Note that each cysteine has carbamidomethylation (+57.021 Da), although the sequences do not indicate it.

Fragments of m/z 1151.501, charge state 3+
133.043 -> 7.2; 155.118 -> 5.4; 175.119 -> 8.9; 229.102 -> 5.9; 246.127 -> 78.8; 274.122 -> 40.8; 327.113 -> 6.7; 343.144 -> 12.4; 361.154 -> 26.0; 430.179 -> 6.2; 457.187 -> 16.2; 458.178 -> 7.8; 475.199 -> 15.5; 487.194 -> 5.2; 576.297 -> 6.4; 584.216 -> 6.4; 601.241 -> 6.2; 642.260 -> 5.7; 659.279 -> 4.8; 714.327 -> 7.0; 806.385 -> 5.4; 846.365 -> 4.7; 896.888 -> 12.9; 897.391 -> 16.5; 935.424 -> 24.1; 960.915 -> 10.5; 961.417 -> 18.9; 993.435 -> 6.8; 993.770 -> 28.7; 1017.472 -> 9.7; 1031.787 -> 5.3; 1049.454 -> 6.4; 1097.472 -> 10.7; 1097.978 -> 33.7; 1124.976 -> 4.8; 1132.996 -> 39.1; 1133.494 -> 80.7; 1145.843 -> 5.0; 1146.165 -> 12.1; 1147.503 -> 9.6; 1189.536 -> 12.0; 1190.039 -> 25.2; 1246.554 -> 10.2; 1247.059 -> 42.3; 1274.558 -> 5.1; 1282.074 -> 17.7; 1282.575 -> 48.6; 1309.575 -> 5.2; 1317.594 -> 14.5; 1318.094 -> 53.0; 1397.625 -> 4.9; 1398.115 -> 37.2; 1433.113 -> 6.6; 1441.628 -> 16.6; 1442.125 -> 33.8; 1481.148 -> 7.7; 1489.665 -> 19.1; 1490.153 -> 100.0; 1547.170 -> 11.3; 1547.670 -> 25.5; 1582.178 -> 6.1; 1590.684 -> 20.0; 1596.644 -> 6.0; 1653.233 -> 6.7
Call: CLSNPSCAANIACLQTCNNRPDETECQIR, probability 99%
Monoisotopic mass: 3451.4796 Da; Explained intensity: 55%; Cleavages seen: 19 of 28; Order taken from the database: C1-L2, P5-S6, C17-R20, P21-D22, T24-E25, C26-I28
Fragment ions:
ion	m/z
y1	175.119
y4	576.297
y6	806.385
y7	935.424
y9	1147.503
y13^2	846.365
y14^2	896.888
y15^2	960.915
y16^2	1017.472
y17^2	1097.472
y18^2	1132.996
y19^2	1189.536
y20^2	1246.554
y21^2	1282.074
y22^2	1317.594
y23^2	1397.625
y25^2	1489.665
b2	274.122
b3	361.154
b4	475.199
b6	659.279
y25-17^2	1481.148
b3-18	343.144
b4-18	457.187
b6-17	642.260
a1	133.043
a2	246.127
internal PSCAA	487.194
internal PSCAAN	601.241
y14^2 M+1	897.391
y15^2 M+1	961.417
y18^2 M+1	1133.494
y19^2 M+1	1190.039
y21^2 M+1	1282.575

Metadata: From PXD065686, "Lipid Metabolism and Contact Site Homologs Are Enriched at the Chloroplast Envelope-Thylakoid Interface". The sample is from Lathyrus oleraceus. Sample details: material: chloroplast membrane fraction; extract: sucrose gradient membrane fraction, in-gel tryptic digest. Digest: trypsin. Spectrometer: Orbitrap Eclipse.